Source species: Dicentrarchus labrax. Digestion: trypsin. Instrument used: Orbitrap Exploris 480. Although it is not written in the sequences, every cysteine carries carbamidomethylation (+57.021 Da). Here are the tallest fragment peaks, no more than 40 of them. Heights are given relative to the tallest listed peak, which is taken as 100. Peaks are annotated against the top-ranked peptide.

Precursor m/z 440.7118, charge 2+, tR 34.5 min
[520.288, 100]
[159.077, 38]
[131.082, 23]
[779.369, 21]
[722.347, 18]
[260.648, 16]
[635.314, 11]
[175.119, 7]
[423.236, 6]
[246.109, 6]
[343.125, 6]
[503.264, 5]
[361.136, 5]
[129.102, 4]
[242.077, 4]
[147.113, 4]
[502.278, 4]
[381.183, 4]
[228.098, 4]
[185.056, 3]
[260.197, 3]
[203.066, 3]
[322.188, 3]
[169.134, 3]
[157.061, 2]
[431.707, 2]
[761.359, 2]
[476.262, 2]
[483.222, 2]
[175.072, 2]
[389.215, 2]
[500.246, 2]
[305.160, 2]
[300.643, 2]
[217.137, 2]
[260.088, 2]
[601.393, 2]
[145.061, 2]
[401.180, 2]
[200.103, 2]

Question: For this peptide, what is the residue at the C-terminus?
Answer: Arginine (R).

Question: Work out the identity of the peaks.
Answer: 175.119 -> y1 | 322.188 -> y2 | 423.236 -> y3 | 520.288 -> y4 | 260.648 -> y4(2+) | 635.314 -> y5 | 722.347 -> y6 | 779.369 -> y7 | 159.077 -> b2 | 246.109 -> b3 | 361.136 -> b4 | 305.160 -> y2-NH3 | 502.278 -> y4-H2O | 503.264 -> y4-NH3 | 761.359 -> y7-H2O | 381.183 -> y7-H2O(2+) | 228.098 -> b3-H2O | 343.125 -> b4-H2O | 131.082 -> a2 | 431.707 -> precursor-H2O(2+) | 145.061 -> int(GS) | 175.072 -> int(SD-CO) | 185.056 -> int(SD-H2O) | 203.066 -> int(SD) | 242.077 -> int(GSD-H2O) | 260.088 -> int(GSD)

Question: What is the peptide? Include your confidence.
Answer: TGSDPTFR
Conf.: near certain, 99%